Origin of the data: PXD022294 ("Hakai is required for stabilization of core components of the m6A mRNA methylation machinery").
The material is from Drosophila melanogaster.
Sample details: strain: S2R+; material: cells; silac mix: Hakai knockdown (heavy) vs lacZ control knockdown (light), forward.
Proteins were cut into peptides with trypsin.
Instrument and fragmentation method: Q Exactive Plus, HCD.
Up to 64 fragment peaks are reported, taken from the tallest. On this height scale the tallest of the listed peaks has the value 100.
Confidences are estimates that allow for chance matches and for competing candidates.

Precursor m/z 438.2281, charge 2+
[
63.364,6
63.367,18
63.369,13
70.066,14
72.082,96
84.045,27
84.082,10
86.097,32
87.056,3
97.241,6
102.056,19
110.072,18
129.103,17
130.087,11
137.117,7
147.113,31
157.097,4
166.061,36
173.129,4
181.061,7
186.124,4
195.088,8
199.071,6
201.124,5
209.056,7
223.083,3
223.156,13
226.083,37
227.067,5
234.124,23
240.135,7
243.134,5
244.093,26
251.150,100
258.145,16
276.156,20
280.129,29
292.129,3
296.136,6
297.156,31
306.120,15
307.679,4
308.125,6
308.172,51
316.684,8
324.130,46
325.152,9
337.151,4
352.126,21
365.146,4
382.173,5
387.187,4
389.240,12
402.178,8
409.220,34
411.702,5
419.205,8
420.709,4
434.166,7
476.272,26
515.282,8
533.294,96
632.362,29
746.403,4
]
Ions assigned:
| m/z | ion |
|---|---|
| 147.113 | y1 |
| 276.156 | y2 |
| 389.240 | y3 |
| 476.272 | y4 |
| 533.294 | y5 |
| 632.362 | y6 |
| 316.684 | y6^2+ |
| 746.403 | y7 |
| 244.093 | b2 |
| 129.103 | y1-18 |
| 130.087 | y1-17 |
| 258.145 | y2-18 |
| 515.282 | y5-18 |
| 307.679 | y6-18^2+ |
| 308.172 | y6-17^2+ |
| 226.083 | b2-18 |
| 227.067 | b2-17 |
| 325.152 | b3-18 |
| 382.173 | b4-18 |
| 102.056 | a1 |
| 157.097 | int. VG |
| 173.129 | int. SL-28 |
| 201.124 | int. SL |
| 243.134 | int. LE |
| 387.187 | int. GSLE |
| 72.082 | immonium V |
| 84.045 | immonium E-18 |
| 84.082 | immonium K-17 |
| 86.097 | immonium L/I |
| 87.056 | immonium N |
Peptide call: ENVGSLEK
Assignment confidence: 99%
Lower-ranked matches: nothing close
Error: +2.3 ppm | Backbone bonds with an ion: 7 of 7